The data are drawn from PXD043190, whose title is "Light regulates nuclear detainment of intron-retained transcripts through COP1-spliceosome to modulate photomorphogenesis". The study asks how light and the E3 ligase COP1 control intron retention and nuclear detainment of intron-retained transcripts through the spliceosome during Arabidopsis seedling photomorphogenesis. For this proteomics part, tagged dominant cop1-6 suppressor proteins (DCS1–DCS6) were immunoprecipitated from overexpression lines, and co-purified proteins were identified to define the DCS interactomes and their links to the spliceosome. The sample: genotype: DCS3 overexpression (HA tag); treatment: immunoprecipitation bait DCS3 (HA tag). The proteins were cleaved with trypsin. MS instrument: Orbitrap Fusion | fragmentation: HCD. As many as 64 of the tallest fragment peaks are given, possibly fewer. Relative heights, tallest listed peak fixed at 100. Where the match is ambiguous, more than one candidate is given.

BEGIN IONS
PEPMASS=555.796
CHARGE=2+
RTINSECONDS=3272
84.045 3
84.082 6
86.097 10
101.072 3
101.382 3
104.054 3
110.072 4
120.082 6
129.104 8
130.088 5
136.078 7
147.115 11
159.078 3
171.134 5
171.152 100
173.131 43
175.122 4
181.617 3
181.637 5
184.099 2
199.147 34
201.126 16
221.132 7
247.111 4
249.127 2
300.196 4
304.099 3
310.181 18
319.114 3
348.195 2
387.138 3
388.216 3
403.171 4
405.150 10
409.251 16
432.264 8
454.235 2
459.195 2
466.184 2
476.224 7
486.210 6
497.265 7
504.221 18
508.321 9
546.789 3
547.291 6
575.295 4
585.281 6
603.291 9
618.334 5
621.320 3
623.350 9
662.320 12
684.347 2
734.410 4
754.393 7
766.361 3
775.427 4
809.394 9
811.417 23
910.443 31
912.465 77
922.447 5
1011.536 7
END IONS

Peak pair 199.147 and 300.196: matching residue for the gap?
The spacing comes out at 101.049. That corresponds to threonine (T), residue mass 101.048.

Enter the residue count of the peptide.
Length: 10 residues.

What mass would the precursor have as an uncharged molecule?
First m/z − 1.00728, then × 2: 1109.577 Da.

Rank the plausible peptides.
VVTGMDVVYK - very high

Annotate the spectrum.
immonium K-17 84.082, immonium M 104.054, y1-18 129.104, y1-17 130.088, immonium Y 136.078, y1 147.115, TG internal 159.078, a2 171.152, b2 199.147, b3 300.196, GMD internal 304.099, y2 310.181, GMDV internal 403.171, TGMD internal 405.150, y3 409.251, y9-18(2+) 497.265, y4 508.321, precursor-17(2+) 547.291, a6 575.295, b6-18 585.281, b6 603.291, y5 623.350, b7-18 684.347, y6 754.393, y7 811.417, y8 912.465, y9 1011.536
Further peaks fit a co-eluting peptide: TVTFDDLGSR [z=2] - y1 175.122, b2 201.126, y4 432.264, y6 662.320, y7 809.394, y8 910.443